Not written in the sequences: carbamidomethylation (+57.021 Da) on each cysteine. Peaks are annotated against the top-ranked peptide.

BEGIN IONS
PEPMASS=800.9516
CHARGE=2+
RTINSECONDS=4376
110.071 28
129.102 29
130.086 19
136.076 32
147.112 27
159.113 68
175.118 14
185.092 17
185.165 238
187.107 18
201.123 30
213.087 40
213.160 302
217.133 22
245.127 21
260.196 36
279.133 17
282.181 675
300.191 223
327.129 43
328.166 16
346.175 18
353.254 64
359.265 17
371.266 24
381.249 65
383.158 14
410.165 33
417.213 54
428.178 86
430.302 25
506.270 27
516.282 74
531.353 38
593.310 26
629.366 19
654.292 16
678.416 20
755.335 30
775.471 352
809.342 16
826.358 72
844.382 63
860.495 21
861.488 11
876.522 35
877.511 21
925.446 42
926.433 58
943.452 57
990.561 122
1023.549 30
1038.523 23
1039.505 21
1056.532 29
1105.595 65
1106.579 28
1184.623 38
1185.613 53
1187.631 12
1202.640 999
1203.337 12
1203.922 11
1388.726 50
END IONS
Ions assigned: 1202.640 = y11, 282.181 = b3-18, 775.471 = y7, 213.160 = b2, 185.165 = a2, 300.191 = b3, 990.561 = y9, 428.178 = int PDNT, 516.282 = int PFTAV, 159.113 = int SV-28, 381.249 = b4-18, 1105.595 = y10, 417.213 = int PFTA, 1185.613 = y11-17, 327.129 = int PDN, 213.087 = int PD, 1184.623 = y11-18, 531.353 = y5, 260.196 = y2, 876.522 = y8, 201.123 = int LS, 129.102 = y1-18, 147.112 = y1, 593.310 = y11-17^2, 430.302 = y4, 217.133 = int PF-28, 245.127 = int PF, 678.416 = y6, 130.086 = y1-17, 629.366 = int PFTAVL, 187.107 = int SV, 346.175 = int TPF, 185.092 = int PD-28, 359.265 = y3, 328.166 = int TPF-18
Potential peptides:
1) VLSVPDNTPFTAVLK - firm
Molecular formula: C74H121N17O22
Calculated mass: 1599.8872 Da
Share of listed intensity explained: 82%
Bond coverage: 13 of 14
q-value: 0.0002
From protein: Ubiquitin-fold modifier 1 (726196, A0A7M7FYU4)
Residues: 21-35
Precursor neutral mass: 1599.889 Da

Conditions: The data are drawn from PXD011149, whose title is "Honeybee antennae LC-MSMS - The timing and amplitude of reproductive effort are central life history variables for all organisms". The sample comes from Apis mellifera. Protein cleavage by trypsin. Tandem mass spectra were obtained on Q Exactive.